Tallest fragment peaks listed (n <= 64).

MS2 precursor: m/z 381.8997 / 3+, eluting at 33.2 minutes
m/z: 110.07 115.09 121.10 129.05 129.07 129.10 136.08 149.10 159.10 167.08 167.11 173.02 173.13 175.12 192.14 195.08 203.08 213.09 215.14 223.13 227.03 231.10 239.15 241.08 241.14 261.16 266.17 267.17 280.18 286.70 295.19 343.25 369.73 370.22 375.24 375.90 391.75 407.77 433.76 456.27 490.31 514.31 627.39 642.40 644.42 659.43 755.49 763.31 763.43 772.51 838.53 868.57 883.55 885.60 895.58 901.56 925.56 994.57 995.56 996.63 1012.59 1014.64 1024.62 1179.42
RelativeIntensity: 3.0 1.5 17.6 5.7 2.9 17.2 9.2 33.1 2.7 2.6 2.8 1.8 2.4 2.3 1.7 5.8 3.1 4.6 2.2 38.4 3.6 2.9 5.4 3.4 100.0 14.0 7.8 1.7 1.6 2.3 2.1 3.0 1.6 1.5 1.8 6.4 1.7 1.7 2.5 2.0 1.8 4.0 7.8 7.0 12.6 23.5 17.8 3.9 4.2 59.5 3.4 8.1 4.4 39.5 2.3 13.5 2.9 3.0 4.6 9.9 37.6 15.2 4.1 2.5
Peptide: EELKIRRSL 99%
Modifications: none | Calculated mass: 1142.6772 Da | Precursor error: +0.1 ppm | Intensity explained: 39% | Bonds covered: 8 of 8 | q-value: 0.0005 | Species: Homo sapiens | Observed mass: 1142.677 Da
Ions assigned: 231.10 -> a2, 241.08 -> b2-H2O, 266.17 -> y4++, 375.24 -> y3, 375.90 -> precursor-H2O+++, 514.31 -> y4-NH3, 627.39 -> y5-NH3, 644.42 -> y5, 755.49 -> y6-NH3, 772.51 -> y6, 868.57 -> y7-NH3, 885.60 -> y7, 925.56 -> b7, 994.57 -> b8-H2O, 995.56 -> b8-NH3, 996.63 -> y8-H2O, 1012.59 -> b8, 1014.64 -> y8

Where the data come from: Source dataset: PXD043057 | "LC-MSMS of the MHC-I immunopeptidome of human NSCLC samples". This one is from Homo sapiens. Sample conditions: material: lung tumor tissue; clinical group: non-small cell lung carcinoma; extract: MHC class I immunoprecipitation (W6/32), eluted peptides. No protease was used to prepare these peptides. The spectra were recorded on orbitrap.